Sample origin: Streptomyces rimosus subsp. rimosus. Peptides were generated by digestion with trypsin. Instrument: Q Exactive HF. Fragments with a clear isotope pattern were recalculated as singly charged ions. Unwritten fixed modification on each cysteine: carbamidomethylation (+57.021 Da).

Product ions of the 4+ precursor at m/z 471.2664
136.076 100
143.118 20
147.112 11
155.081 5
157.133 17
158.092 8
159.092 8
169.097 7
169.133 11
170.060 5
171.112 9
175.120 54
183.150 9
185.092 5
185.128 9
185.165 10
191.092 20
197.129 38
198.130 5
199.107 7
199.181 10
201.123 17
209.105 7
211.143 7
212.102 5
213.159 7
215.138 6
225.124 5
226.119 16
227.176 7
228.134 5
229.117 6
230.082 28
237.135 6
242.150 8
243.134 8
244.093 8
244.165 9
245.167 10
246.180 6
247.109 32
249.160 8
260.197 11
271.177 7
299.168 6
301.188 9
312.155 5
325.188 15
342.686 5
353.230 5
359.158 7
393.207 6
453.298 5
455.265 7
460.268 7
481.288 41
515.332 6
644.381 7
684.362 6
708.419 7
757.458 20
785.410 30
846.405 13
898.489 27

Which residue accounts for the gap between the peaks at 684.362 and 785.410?
Between the peaks lies a gap of 101.048, matching threonine (T), for which the residue mass is 101.048.

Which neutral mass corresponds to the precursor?
It comes to 1881.036 Da, via (m/z − 1.00728) × 4.

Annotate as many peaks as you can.
136.076 immonium Y | 175.120 y1 | 481.288 b5 | 785.410 y6 | 898.489 y7 | 325.188 int PVAG | 159.092 immonium W | 242.150 int AGL | 158.092 y1-NH3 | 460.268 y3 | 708.419 b7 | 299.168 y4(2+) | 684.362 y5 | 393.207 y6(2+) | 237.135 b2-NH3 | 228.134 int VAG | 353.230 b3 | 342.686 y5(2+) | 453.298 a5

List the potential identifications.
1. RPVAGLNYLLTSHVWR	very high

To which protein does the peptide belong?
Probable phosphoketolase (xfp, A0ABY3YVD1), residues 513 to 528.

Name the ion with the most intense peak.
The ion immonium Y accounts for m/z 136.076: the immonium ion of tyrosine.

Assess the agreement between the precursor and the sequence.
The theoretical value, m/z 471.2666, yields a relative error of -0.4 ppm.

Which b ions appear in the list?
b3, b5 and b7.